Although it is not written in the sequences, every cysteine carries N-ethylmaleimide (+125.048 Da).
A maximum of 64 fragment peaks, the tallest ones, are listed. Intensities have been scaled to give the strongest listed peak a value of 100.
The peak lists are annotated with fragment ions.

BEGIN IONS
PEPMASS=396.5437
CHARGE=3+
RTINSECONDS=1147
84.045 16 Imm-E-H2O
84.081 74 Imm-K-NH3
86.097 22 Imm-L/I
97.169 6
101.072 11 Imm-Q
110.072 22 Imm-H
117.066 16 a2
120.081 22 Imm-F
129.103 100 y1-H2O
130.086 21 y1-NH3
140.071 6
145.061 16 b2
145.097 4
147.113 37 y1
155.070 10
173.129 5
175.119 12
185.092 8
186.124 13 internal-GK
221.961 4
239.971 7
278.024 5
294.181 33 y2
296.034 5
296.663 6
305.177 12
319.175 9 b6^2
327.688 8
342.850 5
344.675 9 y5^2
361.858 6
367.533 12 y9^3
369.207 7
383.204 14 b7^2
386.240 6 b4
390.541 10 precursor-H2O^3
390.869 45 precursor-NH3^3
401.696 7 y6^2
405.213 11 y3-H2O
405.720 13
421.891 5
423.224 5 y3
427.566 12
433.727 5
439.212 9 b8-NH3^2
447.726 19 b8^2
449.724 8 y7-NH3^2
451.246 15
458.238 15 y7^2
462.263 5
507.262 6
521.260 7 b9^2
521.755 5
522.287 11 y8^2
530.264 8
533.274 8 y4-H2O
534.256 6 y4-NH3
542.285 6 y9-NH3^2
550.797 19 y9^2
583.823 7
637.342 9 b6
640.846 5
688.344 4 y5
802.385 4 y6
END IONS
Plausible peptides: {"SGKLNHQEFK": "99%"}
Mods: none | Calculated monoisotopic mass: 1186.6095 Da | Bond coverage: 9 of 9 | Protein: Spectrin alpha chain (alpha-Spec, P13395) | Taxon: Drosophila melanogaster | Precursor neutral mass: 1186.609 Da | Residues the ladder does not order: none

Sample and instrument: In terms of species, the sample is from Drosophila melanogaster. Sample details: strain: S2R+; material: cells; genotype: control knockdown (lacZ dsRNA). Protease used: trypsin. MS instrument: Q Exactive Plus | fragmentation: HCD.